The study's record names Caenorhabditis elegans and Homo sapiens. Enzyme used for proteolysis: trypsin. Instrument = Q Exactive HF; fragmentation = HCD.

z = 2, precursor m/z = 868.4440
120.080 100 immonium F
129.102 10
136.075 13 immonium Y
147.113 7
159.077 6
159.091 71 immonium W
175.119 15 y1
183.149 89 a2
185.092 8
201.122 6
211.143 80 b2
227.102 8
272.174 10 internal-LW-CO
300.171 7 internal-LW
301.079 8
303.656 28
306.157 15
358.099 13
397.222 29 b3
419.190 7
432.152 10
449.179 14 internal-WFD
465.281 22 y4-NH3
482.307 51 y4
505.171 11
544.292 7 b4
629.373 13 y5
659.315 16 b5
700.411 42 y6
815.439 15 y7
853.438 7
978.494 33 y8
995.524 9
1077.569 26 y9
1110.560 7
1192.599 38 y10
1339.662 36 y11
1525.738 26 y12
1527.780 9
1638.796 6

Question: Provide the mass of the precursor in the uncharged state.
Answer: Evaluating 2 × (m/z − 1.00728) gives 1734.873 Da.

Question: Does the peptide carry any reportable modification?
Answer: Modifications to report: none.

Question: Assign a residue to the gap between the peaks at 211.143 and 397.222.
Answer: They sit 186.079 apart, and that matches tryptophan (W) (residue mass 186.079).

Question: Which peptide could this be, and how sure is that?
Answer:
1. PLWFDVYDAFPPLR: 99%

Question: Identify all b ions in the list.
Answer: b2, b3, b4 and b5.